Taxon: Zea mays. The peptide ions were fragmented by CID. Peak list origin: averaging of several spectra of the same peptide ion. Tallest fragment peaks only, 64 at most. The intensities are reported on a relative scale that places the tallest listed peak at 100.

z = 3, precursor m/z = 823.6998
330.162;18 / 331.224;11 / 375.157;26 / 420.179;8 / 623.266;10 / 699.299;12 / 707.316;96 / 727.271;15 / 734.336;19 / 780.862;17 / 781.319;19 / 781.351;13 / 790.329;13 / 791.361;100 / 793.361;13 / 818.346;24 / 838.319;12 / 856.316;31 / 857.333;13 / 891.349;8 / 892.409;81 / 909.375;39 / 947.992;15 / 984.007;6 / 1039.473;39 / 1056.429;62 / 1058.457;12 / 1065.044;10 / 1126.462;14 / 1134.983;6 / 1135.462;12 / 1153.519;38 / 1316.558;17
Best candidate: TVEFGSC(cam)QFPYNFTGC(cam)QDLAK - very strong, 99%
Mods: carbamidomethylation on C7 and carbamidomethylation on C16 | Elemental formula: C109H157N27O35S2 | Calculated mass: 2468.0777 Da | Explained intensity: 79% | Protein: Photosystem I reaction center subunit N, chloroplastic (PSAN, O65107) | Protein positions: 61-81 | Taxon: Zea mays
Peak labels:
330.162;18 = b3+ / 331.224;11 = y3+ / 375.157;26 = internal PYN / 420.179;8 = internal NFTG / 623.266;10 = internal PYNFT / 699.299;12 = ? / 707.316;96 = y12++ / 727.271;15 = ? / 734.336;19 = y6+ / 780.862;17 = y13++ / 781.319;19 = b7+ / 781.351;13 = y13++ M+1 / 790.329;13 = ? / 791.361;100 = y7+ / 793.361;13 = ? / 818.346;24 = ? / 838.319;12 = ? / 856.316;31 = ? / 857.333;13 = ? / 891.349;8 = b8-H2O+ / 892.409;81 = y8+ / 909.375;39 = b8+ / 947.992;15 = ? / 984.007;6 = ? / 1039.473;39 = y9+ / 1056.429;62 = b9+ / 1058.457;12 = ? / 1065.044;10 = ? / 1126.462;14 = y19-NH3++ / 1134.983;6 = y19++ / 1135.462;12 = b10-H2O+ / 1153.519;38 = b10+ / 1316.558;17 = b11+